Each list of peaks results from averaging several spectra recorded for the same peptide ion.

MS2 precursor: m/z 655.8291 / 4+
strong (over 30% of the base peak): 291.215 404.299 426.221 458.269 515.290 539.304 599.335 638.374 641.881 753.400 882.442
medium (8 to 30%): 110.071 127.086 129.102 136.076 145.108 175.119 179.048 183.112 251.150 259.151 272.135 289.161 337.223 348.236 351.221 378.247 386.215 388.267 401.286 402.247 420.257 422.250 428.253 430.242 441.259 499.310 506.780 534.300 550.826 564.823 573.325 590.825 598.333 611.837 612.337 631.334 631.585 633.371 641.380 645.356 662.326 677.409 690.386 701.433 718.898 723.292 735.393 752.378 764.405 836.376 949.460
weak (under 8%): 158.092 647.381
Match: [iTRAQ4plex]-K[iTRAQ4plex]FHVDNVS[Phospho]LC[Carbamidomethyl]GIEDVLHNR (prob. 99%)
Modified residues: an iTRAQ 4-plex tag on the N-terminus, an iTRAQ 4-plex tag on K1, phosphorylation on S8 and carbamidomethylation on C10
Elemental formula: C105[13C]6H179N32[15N]2O35PS
Calculated mass: 2619.2872 Da
Explained intensity: 49%
Residues the ladder does not order: K1-H3, V4-D5, S8-I12
What each peak is: 599.34 b8-98^2, 515.29 b6^2, 539.30 y4, 426.22 y3, 458.27 b5^2, 638.37 y5, 753.40 y6, 882.44 y7, 564.82 b7^2, 145.11 intact tag, 701.43 b3, 764.41 b11-98^2, 631.59 prec-98^4 isotope, 175.12 y1, 631.33 prec-98^4, 110.07 imm. H, 506.78 b6-17^2, 272.14 y2-17, 251.15 int(LH), 351.22 b3^2, 289.16 y2, 735.39 y6-18, 158.09 y1-17

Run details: Species sampled: Plasmodium falciparum. The data were collected using HCD fragmentation.